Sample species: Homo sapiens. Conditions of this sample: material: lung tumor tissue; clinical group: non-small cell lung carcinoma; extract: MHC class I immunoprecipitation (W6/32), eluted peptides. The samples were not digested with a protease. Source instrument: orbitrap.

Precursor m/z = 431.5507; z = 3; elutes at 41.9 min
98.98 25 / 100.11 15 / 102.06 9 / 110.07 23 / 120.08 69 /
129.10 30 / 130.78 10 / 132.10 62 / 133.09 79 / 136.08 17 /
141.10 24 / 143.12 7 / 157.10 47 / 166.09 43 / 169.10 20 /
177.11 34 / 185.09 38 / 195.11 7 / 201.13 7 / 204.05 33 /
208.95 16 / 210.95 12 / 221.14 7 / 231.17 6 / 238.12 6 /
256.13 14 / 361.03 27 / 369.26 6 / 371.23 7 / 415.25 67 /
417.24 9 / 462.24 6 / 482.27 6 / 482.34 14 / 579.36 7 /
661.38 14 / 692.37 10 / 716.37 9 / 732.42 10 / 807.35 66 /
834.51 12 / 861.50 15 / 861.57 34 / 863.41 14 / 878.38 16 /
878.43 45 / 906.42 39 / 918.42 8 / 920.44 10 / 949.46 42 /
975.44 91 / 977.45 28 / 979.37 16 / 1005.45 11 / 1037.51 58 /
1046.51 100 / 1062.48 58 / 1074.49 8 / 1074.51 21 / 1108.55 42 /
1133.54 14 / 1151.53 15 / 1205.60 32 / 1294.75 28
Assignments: [(132.10, "y1 +L"), (231.17, "y2 +V"), (482.27, "y5 +HGG"), (716.37, "y7 +AY"), (1037.51, "y10 +PSH"), (1108.55, "y11 +A"), (1205.60, "y12 +P"), (185.09, "b2 +SP"), (256.13, "b3 +A"), (1005.45, "b10"), (1062.48, "b11 +G"), (238.12, "b3-18"), (157.10, "a2"), (977.45, "a10"), (110.07, "imm. H"), (136.08, "imm. Y")]
Shortlist:
1. SPAPSHAYHGGVL [99%]
Modifications: none
Chemical formula: C58H85N17O17
Calculated monoisotopic mass: 1291.6309 Da
Error: -0.5 ppm
Backbone bonds with an ion: 8 of 12
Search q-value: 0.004
Source protein: Anoctamin-1 (ANO1, Q5XXA6)